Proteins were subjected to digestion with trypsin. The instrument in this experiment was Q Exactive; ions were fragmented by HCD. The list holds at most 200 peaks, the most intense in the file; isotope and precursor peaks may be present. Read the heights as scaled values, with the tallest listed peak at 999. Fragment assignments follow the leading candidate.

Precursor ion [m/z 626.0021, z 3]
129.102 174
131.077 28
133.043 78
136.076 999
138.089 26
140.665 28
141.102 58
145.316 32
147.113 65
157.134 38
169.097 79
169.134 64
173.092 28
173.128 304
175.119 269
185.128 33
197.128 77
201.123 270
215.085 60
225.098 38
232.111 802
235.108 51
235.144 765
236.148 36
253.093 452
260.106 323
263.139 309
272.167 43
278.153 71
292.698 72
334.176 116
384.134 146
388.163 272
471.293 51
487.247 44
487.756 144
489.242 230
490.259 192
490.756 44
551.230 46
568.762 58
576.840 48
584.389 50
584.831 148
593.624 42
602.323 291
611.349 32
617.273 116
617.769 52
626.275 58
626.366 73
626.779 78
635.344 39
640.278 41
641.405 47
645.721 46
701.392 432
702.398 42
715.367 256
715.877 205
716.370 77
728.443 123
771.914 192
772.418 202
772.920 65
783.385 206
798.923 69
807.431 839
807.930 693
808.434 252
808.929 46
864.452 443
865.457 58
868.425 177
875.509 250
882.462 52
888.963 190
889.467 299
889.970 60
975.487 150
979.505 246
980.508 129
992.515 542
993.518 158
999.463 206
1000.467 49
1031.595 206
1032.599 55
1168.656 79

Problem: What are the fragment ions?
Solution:
- y1 +R, 175.119
- y5, 584.389
- y5^2+, 292.698
- y6 +G, 641.405
- y7 +S, 728.443
- y8 +F, 875.509
- y10 +GV, 1031.595
- y11 +H, 1168.656
- y11^2+, 584.831
- y13^2+ +C(cam)T, 715.367
- y14^2+ +I, 771.914
- y15^2+ +A, 807.431
- y16^2+ +Y, 888.963
- b2 +VY, 263.139
- b3 +A, 334.176
- y15-17^2+, 798.923
- a2, 235.144
- imm(C(cam)), 133.043
- imm(Y), 136.076
- a2 13C, 236.148
- y14^2+ 13C, 772.418
- y14^2+ 13C2, 772.920
- y15^2+ 13C, 807.930
- y15^2+ 13C2, 808.434
- y15^2+ 13C3, 808.929
- y16^2+ 13C, 889.467
- y16^2+ 13C2, 889.970
- y10 13C, 1032.599

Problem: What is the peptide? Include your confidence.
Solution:
1) VYAIC(cam)THGVFSGPALKR	near certain, 99%

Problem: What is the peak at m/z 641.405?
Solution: You are looking at y6 at m/z 641.405, which corresponds to the last 6 residues (GPALKR), charge 1+.

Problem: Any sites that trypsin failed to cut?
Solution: n = 1; after K16.